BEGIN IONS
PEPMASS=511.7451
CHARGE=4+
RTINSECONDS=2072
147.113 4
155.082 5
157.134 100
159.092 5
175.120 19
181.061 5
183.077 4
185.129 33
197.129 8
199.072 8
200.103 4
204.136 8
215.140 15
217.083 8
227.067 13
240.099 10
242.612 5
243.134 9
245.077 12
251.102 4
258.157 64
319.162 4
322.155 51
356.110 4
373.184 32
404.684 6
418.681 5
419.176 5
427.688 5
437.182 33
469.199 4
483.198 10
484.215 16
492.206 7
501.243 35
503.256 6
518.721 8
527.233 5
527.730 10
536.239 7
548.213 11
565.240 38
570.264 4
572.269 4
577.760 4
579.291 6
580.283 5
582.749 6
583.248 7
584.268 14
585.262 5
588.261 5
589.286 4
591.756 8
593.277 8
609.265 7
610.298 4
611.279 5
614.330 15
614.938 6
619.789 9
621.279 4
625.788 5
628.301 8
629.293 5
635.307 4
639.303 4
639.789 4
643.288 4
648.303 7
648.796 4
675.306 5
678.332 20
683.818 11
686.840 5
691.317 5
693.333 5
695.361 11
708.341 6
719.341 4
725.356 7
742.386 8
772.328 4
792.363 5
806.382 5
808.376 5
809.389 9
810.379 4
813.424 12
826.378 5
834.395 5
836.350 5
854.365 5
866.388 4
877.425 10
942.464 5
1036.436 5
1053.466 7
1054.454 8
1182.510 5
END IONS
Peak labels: [(175.12, "y1 +R"), (322.16, "y2 +M(+15.99)"), (437.18, "y3 +D"), (565.24, "y4 +Q"), (678.33, "y5 +I"), (806.38, "y6 +Q"), (877.43, "y7 +A"), (572.27, "y9(2+) +HE"), (629.29, "y10(2+) +N"), (693.33, "y11(2+) +K"), (808.38, "y13(2+) +ET"), (185.13, "b2 +AL"), (584.27, "b10(2+)"), (619.79, "b11(2+) +A"), (683.82, "b12(2+) +Q"), (258.16, "y2-CH4SO"), (373.18, "y3-CH4SO"), (419.18, "y3-H2O"), (501.24, "y4-CH4SO"), (548.21, "y4-NH3"), (614.33, "y5-CH4SO"), (742.39, "y6-CH4SO"), (813.42, "y7-CH4SO"), (942.46, "y8-CH4SO"), (611.28, "b11-NH3(2+)"), (675.31, "b12-NH3(2+)"), (157.13, "a2")]
Likeliest peptide: ALEDETKNHEAQIQDM(+15.99)R 90%
Modified residues: oxidation on M16
Elemental formula: C82H134N26O33S
Calculated monoisotopic mass: 2042.9327 Da
Mass error: +9.1 ppm
Backbone bonds with an ion: 12 of 16
Organism: Mus musculus
Precursor neutral mass: 2042.951 Da

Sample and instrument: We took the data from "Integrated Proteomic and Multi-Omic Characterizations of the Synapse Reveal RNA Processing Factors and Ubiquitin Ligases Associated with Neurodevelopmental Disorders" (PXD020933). Species in the dataset: Homo sapiens and Mus musculus. The study maps the composition of the excitatory synapse by proteomics of postsynaptic density (PSD) preparations from human iPSC-derived induced neurons and third-trimester fetal human cortex. It also maps the interactors of the neurodevelopmental disorder proteins CUL3 and DDX3X by immunoprecipitation from adult mouse cortex, with IgG as control. Sample conditions: material: cortex; genotype: wild type; treatment: immunoprecipitation with anti-CUL3; time: adult; extract: immunoprecipitate. The peptides come from proteins digested with trypsin. These are HCD spectra acquired on Q Exactive.